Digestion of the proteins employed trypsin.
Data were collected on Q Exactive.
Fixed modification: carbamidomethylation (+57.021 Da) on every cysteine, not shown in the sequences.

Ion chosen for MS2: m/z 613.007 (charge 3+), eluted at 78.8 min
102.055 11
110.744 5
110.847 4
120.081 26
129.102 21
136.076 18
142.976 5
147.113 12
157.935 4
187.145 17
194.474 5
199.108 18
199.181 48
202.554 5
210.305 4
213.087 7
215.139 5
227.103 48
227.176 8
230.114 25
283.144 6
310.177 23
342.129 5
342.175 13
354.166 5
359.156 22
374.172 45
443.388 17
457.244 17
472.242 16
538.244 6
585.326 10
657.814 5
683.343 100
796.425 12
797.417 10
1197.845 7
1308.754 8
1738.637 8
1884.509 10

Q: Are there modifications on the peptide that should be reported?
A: No modifications to list.

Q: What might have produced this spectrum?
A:
#1 LITQELETILPEFYK | 99%

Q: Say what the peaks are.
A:
E immonium	102.055
F immonium	120.081
y1-H2O+	129.102
Y immonium	136.076
y1+	147.113
internal-IT-CO	187.145
internal-PE-CO	199.108
a2+	199.181
internal-IT	215.139
internal-PE	227.103
b2+	227.176
internal-TQ	230.114
y2+	310.177
y5++	342.175
internal-TQE	359.156
internal-PEF	374.172
y3+	457.244
internal-ITQE	472.242
b5+	585.326
y5+	683.343
y6+	796.425
y13-NH3++	797.417